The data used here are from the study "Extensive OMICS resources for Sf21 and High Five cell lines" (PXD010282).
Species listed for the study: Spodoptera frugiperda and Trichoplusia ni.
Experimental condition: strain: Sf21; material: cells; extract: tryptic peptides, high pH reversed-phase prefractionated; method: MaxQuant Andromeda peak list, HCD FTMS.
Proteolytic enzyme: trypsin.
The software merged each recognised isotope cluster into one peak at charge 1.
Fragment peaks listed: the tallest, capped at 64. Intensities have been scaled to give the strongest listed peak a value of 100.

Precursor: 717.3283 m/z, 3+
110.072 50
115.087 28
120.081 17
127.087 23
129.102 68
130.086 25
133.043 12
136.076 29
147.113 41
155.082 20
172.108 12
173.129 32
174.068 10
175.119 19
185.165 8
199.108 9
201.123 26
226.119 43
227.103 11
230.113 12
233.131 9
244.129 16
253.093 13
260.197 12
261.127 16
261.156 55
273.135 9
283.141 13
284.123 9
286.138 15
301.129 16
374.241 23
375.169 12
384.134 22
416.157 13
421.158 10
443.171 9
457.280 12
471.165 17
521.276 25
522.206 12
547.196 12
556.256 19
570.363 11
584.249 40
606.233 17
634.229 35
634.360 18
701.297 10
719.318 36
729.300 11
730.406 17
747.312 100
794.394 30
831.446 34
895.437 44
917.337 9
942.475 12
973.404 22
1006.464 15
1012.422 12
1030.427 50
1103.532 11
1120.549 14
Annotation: 147.113 y1 +K, 261.156 y2 +N, 374.241 y3 +I, 521.276 y4 +M[Oxidation], 634.360 y5 +L, 794.394 y6 +C[Carbamidomethyl], 895.437 y7 +T, 1120.549 y9 +PQ, 201.123 b2 +LS, 584.249 b5 +MDH, 747.312 b6 +Y, 973.404 b8 +PE, 1030.427 b9 +G, 129.102 y1-18, 130.086 y1-17, 244.129 y2-17, 457.280 y4-64, 570.363 y5-64, 1006.464 y8-17, 1103.532 y9-17, 729.300 b6-18, 1012.422 b9-18, 173.129 a2, 556.256 a5, 719.318 a6, 127.087 int GP-28, 155.082 int GP, 199.108 int PE-28, 226.119 int PQ, 227.103 int PE, 230.113 int QT, 233.131 int LM[Oxidation]-28, 253.093 int DH, 261.127 int LM[Oxidation], 273.135 int HY-28, 283.141 int GPQ, 284.123 int PEG, 301.129 int HY, 375.169 int TC[Carbamidomethyl]L, 384.134 int MDH, 416.157 int DHY, 421.158 int C[Carbamidomethyl]LM[Oxidation], 471.165 int SMDH, 522.206 int TC[Carbamidomethyl]LM[Oxidation], 547.196 int MDHY, 110.072 immonium H, 133.043 immonium C(cam), 136.076 immonium Y
Candidate: LSMDHYPEGPQTC[Carbamidomethyl]LM[Oxidation]INK
Est. probability: 99%
Error: -0.5 ppm
Matched intensity: 81%
Bond coverage: 12 of 17
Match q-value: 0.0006
Precursor neutral mass: 2148.963 Da
Order taken from the database: L1-S2, M3-H5, P7-E8, P10-Q11